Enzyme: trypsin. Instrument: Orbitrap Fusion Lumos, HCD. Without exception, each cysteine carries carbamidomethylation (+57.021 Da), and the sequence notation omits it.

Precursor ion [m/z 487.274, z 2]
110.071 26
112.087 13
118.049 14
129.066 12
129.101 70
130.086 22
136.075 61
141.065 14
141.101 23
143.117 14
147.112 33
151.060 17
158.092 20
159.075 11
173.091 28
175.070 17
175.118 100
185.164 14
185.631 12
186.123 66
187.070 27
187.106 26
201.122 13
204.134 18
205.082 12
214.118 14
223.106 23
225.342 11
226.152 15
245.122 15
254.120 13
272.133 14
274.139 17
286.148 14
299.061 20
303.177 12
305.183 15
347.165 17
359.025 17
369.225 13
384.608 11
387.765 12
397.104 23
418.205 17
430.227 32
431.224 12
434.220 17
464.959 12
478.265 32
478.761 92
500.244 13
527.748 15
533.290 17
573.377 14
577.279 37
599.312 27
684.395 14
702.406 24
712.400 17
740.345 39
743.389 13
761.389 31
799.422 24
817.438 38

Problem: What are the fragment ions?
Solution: 175.118: y1, 478.761: precursor-NH3++, 817.438: y7, 478.265: precursor-H2O++, 599.312: b5, 799.422: b7, 702.406: y6, 158.092: y1-NH3, 712.400: b6, 245.122: y2-NH3, 272.133: b2, 573.377: y5, 684.395: y6-H2O, 254.120: b2-H2O, 112.087: imm(R-NH3), 500.244: b4

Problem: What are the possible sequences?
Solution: {"RDEVVLSR": "99%"}

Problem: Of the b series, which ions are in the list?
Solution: b2, b4, b5, b6 and b7.

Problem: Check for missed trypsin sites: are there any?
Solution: n = 1; after R1.